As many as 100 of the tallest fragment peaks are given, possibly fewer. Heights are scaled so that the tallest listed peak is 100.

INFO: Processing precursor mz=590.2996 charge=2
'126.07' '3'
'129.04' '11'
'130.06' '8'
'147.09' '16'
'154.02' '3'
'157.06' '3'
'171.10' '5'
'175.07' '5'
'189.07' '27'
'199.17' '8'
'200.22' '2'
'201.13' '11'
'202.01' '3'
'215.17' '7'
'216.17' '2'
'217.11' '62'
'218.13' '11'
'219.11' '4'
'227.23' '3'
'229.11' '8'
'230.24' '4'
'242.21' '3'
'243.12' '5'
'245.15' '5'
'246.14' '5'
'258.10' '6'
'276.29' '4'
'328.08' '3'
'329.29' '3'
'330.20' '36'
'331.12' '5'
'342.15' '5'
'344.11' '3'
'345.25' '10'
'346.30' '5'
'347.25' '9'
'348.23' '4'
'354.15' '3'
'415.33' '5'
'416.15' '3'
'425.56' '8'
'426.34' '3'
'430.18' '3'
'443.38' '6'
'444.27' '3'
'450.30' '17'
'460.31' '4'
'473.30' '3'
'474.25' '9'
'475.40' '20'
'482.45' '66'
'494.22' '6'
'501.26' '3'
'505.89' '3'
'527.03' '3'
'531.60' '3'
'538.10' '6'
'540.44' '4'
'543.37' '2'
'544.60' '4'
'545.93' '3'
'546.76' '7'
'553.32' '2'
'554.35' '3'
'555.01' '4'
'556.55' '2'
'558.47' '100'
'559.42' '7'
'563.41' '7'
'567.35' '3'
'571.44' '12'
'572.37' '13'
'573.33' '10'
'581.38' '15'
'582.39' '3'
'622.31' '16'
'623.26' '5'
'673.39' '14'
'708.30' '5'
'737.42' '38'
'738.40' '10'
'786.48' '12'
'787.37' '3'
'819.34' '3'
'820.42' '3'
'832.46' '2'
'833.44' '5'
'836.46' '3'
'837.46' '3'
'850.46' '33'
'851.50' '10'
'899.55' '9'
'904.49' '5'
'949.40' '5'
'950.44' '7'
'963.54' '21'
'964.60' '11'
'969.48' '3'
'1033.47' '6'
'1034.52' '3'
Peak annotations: y1 at 147.09; y2 at 276.29; y3 at 347.25; y4 at 494.22; y5 at 622.31; y6 at 737.42; y7 at 850.46; y8 at 963.54; y8^2 at 482.45; b2 at 217.11; b3 at 330.20; b4 at 443.38; b5 at 558.47; b8 at 904.49; b9 at 1033.47; y1-H2O at 129.04; y7-H2O at 832.46; b2-H2O at 199.17; a2 at 189.07; a4 at 415.33; p-H2O^2 at 581.38; b5+i at 559.42; y5+i at 623.26; y6+i at 738.40; y7+i at 851.50; y8+i at 964.60; b9+i at 1034.52
Plausible peptides:
#1 SELIDKM[+15.9949]AEK - 0.99
Molecular formula: C49H86N12O19S | Precursor error: -0.5 ppm | Explained intensity: 58% | Observed mass: 1178.585 Da | Order taken from the database: S1-E2

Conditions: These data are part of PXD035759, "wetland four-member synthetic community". Recorded for this sample: organism: Ruminiclostridium cellulolyticum + Desulfovibrio vulgaris + Methanospirillum hungatei + Methanosaeta concilii; strain: H10 + Hildenborough + JF-1 + GP6; material: cells (quad-culture cell pellet); medium: modified VM medium with 10 g/L cellulose. Proteolytic enzyme: trypsin. MS/MS on LTQ Orbitrap Elite, fragmentation by HCD. MS2 resolution: low (0.5 m/z tolerance).